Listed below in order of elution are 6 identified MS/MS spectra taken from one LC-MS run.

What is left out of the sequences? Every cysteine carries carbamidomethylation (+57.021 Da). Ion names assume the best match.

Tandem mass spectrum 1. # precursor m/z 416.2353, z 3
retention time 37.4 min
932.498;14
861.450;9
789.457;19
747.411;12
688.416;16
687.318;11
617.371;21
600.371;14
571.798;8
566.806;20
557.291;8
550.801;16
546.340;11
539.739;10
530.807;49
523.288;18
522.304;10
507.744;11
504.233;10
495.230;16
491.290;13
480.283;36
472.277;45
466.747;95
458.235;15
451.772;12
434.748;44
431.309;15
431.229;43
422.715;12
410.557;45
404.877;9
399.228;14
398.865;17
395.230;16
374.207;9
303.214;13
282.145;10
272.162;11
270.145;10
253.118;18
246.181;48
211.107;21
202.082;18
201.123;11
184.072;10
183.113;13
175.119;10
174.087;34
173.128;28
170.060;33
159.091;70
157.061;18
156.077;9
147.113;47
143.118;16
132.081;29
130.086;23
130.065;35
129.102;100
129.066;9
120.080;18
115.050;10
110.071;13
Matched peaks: 129.102 = y1-H2O | 130.086 = y1-NH3 | 147.113 = y1 | 159.091 = imm. W | 272.162 = int. TGL | 303.214 = y2 | 395.230 = y7(2+) | 410.557 = precursor-NH3(3+) | 431.309 = y3 | 451.772 = y8(2+) | 458.235 = b4 | 480.283 = y9(2+) | 522.304 = y10-NH3(2+) | 530.807 = y10(2+) | 546.340 = y4 | 550.801 = b10(2+) | 617.371 = y5 | 688.416 = y6 | 789.457 = y7
Top candidate: WTGLTAADKRK (confident)
Likely co-fragmented peptide: NSLANM(ox)KPEVK (3+), giving 202.082 = b2 | 246.181 = y2 | 472.277 = y4 | 600.371 = y5 | 747.411 = y6 | 861.450 = y7

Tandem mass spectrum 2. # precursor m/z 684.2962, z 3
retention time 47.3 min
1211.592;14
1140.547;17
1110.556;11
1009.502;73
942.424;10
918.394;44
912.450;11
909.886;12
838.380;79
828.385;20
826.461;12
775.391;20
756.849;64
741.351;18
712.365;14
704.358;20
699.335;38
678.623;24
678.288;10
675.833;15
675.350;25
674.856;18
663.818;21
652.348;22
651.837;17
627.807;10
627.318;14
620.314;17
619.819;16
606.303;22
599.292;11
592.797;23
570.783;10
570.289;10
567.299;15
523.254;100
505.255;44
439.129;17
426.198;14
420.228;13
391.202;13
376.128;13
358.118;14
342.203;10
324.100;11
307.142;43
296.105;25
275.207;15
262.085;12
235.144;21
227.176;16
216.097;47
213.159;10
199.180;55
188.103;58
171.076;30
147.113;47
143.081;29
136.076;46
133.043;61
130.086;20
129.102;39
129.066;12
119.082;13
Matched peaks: 129.102 = y1-H2O | 130.086 = y1-NH3 | 133.043 = imm. C(cam) | 136.076 = imm. Y | 147.113 = y1 | 188.103 = a2 | 216.097 = b2 | 262.085 = int. TC | 296.105 = int. CY-CO | 307.142 = y2 | 324.100 = int. CY | 358.118 = b3-H2O | 376.128 = b3 | 420.228 = y3 | 439.129 = int. CYD | 505.255 = y8(2+) | 567.299 = y4 | 606.303 = y10(2+) | 663.818 = y11(2+) | 678.288 = precursor-H2O(3+) | 678.623 = precursor-NH3(3+) | 699.335 = y12(2+) | 704.358 = y5 | 756.849 = y13(2+) | 775.391 = y6 | 838.380 = y14(2+) | 909.886 = y15-NH3(2+) | 912.450 = y7 | 918.394 = y15(2+) | 1009.502 = y8 | 1110.556 = y9 | 1211.592 = y10
Top candidate: NTCYDADTTPHAHFLCK (confident)

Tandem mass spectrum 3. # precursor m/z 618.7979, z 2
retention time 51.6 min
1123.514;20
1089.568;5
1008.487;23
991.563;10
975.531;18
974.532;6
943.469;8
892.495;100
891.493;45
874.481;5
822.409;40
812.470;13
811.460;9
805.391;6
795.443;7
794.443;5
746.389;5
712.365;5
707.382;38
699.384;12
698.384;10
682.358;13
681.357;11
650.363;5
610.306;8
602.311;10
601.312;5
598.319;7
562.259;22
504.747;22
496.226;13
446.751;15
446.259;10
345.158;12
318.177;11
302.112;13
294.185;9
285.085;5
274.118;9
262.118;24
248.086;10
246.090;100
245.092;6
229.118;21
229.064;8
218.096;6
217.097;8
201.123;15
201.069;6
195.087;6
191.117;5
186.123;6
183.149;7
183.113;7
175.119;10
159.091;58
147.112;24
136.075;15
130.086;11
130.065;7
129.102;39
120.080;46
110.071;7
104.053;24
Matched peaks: 120.080 = imm. F | 129.102 = y1-H2O | 130.086 = y1-NH3 | 147.112 = y1 | 159.091 = imm. W | 201.123 = a2 | 229.118 = b2 | 262.118 = int. GGF | 318.177 = y3 | 504.747 = y9(2+) | 562.259 = y10(2+) | 650.363 = y6 | 707.382 = y7 | 822.409 = y8 | 1008.487 = y9 | 1123.514 = y10
Top candidate: IDWDGGFKGNK (fairly confident)
Likely co-fragmented peptide: MNVPISGKDFK (2+), giving 246.090 = b2 | 345.158 = b3 | 681.357 = y6 | 794.443 = y7 | 891.493 = y8

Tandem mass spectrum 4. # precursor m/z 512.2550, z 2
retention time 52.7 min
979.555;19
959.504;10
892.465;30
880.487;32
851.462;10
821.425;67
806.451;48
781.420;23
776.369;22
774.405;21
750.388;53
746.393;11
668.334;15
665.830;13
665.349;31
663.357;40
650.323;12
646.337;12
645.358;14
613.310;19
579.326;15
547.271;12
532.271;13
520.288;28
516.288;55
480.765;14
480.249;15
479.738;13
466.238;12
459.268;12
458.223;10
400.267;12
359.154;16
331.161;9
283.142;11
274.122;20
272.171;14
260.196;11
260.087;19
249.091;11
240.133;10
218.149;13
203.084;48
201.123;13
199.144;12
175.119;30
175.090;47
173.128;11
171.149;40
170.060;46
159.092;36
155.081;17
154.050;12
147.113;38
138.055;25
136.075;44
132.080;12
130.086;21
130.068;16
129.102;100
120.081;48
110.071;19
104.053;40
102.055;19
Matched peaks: 104.053 = imm. M | 120.081 = imm. F | 175.090 = a2 | 175.119 = y1 | 203.084 = b2 | 274.122 = b3 | 459.268 = y5 | 516.288 = y6 | 663.357 = y7 | 750.388 = y8 | 821.425 = y9 | 892.465 = y10
Top candidate: MAASFGGGIGR (confident)

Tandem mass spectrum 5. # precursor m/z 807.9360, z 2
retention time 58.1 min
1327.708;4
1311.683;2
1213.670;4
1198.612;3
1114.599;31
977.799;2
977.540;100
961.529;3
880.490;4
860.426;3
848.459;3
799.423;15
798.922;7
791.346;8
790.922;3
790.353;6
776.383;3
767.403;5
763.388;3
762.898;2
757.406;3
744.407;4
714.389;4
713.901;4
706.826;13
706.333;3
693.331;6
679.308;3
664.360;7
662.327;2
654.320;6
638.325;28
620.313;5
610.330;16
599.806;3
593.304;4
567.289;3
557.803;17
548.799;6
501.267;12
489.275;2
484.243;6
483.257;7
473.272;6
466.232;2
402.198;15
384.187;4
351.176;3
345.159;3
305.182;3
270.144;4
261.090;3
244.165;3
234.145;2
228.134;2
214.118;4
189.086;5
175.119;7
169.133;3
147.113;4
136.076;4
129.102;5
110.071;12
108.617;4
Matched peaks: 110.071 = imm. H | 136.076 = imm. Y | 175.119 = y1 | 189.086 = b2 | 214.118 = int. VN | 270.144 = b3-H2O | 351.176 = int. NVH | 384.187 = b4-H2O | 402.198 = b4 | 473.272 = a5 | 483.257 = b5-H2O | 484.243 = b5-NH3 | 489.275 = y9(2+) | 501.267 = b5 | 548.799 = y10-H2O(2+) | 557.803 = y10(2+) | 567.289 = y5 | 610.330 = a6 | 620.313 = b6-H2O | 638.325 = b6 | 654.320 = y6 | 664.360 = y12(2+) | 757.406 = y14(2+) | 767.403 = y7 | 798.922 = precursor-H2O(2+) | 799.423 = precursor-NH3(2+) | 848.459 = b8 | 880.490 = y8 | 977.540 = y9 | 1114.599 = y10 | 1213.670 = y11 | 1327.708 = y12
Top candidate: TSVNVHPLLSGYATR (confident)

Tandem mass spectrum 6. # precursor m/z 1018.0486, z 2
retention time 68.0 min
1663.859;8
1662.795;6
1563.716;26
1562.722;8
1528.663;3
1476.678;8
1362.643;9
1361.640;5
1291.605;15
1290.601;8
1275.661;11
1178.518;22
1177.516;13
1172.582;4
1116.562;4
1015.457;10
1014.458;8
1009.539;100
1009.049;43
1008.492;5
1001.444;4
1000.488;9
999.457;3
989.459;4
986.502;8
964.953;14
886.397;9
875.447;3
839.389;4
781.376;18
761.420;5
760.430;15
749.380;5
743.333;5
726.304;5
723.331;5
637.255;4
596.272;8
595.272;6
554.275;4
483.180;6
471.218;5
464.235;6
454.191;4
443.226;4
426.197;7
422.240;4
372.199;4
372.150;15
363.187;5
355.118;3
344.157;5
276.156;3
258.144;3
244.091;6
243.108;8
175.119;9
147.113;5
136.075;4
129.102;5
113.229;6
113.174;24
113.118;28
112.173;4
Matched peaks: 175.119 = y1 | 372.199 = b3 | 760.430 = y7 | 875.447 = y8 | 986.502 = y9-H2O | 1009.049 = precursor-H2O(2+) | 1009.539 = precursor-NH3(2+) | 1172.582 = y11 | 1275.661 = b12
Top candidate: QSRPLPLAPAEDAISQSVR (fairly confident)

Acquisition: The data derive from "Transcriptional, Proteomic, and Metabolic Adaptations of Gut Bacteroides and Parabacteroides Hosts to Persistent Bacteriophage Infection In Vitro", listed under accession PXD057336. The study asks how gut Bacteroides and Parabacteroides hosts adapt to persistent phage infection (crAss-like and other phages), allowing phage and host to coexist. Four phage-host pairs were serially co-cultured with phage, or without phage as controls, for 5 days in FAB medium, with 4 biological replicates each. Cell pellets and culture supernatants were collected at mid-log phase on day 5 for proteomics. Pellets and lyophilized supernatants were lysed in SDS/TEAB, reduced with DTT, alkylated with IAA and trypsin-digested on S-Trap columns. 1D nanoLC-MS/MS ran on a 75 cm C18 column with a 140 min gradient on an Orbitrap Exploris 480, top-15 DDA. For digestion, trypsin was used. Run on Orbitrap Exploris 480, fragmented with HCD.